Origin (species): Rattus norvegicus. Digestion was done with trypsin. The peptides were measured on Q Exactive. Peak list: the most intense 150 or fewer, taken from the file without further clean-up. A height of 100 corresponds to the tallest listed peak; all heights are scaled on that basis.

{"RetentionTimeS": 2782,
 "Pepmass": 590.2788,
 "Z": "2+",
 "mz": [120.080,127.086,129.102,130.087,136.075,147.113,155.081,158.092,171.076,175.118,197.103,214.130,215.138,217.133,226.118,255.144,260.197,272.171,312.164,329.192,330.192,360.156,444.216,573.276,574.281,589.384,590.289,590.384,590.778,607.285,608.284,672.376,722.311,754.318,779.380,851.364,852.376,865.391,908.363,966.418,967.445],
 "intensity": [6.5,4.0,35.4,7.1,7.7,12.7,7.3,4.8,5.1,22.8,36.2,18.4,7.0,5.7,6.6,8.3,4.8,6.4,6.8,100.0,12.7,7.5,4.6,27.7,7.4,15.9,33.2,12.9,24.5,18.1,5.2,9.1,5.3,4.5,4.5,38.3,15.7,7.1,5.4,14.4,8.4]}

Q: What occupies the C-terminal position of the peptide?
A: It is arginine (R).

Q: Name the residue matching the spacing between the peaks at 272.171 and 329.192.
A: Gap of 57.021 observed, consistent with residue mass 57.021 for glycine (G).

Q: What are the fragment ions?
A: [(175.118, "y1"), (272.171, "y2"), (329.192, "y3"), (444.216, "y4"), (607.285, "y5"), (722.311, "y6"), (966.418, "y8"), (214.130, "b2"), (573.276, "b5"), (851.364, "b7"), (158.092, "y1-NH3"), (255.144, "y2-NH3"), (312.164, "y3-NH3"), (197.103, "b2-NH3"), (360.156, "b6-NH3++"), (127.086, "int GP-CO"), (155.081, "int GP"), (120.080, "Imm-F"), (136.075, "Imm-Y"), (330.192, "y3 13C"), (574.281, "b5 13C"), (608.284, "y5 13C")]

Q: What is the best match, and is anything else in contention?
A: {"GRPFDYN[Deamidated]GPR": 0.99}

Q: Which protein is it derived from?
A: Protein disulfide-isomerase A4 (Pdia4, P38659), residues 259 to 268.

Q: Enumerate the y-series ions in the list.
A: y1, y2, y3, y4, y5, y6 and y8.

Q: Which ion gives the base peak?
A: m/z 329.192 represents y3, namely the last 3 residues (GPR), charge 1+.